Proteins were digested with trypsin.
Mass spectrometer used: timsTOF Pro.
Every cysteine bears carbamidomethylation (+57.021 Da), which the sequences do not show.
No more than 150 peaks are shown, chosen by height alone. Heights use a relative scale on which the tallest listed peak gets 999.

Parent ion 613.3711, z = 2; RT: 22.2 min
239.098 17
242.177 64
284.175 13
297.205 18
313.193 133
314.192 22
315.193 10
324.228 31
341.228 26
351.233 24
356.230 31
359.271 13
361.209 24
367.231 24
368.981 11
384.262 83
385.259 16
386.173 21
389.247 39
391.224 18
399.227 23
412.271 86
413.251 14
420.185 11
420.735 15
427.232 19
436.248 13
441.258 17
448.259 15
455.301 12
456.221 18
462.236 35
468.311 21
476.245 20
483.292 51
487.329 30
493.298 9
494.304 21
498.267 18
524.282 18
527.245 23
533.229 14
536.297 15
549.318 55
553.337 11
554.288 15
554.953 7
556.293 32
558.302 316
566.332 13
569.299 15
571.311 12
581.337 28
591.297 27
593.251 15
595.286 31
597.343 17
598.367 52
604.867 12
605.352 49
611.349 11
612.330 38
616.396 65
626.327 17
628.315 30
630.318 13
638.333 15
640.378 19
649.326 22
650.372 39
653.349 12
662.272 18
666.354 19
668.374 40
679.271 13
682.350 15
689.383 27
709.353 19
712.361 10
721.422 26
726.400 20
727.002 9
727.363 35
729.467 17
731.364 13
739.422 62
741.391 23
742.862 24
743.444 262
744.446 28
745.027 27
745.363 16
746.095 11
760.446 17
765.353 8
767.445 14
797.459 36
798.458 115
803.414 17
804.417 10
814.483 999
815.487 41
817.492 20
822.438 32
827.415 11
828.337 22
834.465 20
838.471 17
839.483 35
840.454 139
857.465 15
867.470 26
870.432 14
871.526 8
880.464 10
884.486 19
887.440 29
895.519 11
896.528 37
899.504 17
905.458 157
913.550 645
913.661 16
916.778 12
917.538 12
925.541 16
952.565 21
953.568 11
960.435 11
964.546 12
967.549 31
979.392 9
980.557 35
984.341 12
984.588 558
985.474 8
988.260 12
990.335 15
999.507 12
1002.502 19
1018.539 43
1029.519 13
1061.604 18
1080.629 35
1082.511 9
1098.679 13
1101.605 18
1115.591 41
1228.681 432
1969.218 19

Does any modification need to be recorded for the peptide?
No reportable modification.

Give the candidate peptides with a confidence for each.
GALAVAQQQLVK
Match confidence: secure, 99%
Competing matches: -

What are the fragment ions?
  313.193 b4
  359.271 y3
  399.227 y7-NH3^2+
  427.232 internal VAQQ
  455.301 a6
  456.221 internal AQQQ
  483.292 b6
  487.329 y4
  498.267 internal QQQL
  598.367 y5-NH3
  611.349 b7
  739.422 b8
  743.444 y6
  744.446 y6 iso1
  797.459 y7-NH3
  814.483 y7
  815.487 y7 iso1
  839.483 a9
  867.470 b9
  896.528 y8-NH3
  913.550 y8
  952.565 a10
  953.568 a10 iso1
  967.549 y9-NH3
  980.557 b10
  984.588 y9
  1061.604 b11-H2O

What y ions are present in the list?
y3, y4, y6, y7, y8 and y9.

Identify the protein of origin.
Uncharacterized protein (AM587_10013517, A0A0W8DW19), residues 132 to 143; the same sequence is also encoded elsewhere (other genes: 1).

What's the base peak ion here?
The ion y7 accounts for m/z 814.483: the last 7 residues (AQQQLVK), charge 1+.

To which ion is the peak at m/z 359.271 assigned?
At m/z 359.271 the ion is y3, which denotes the last 3 residues (LVK), charge 1+.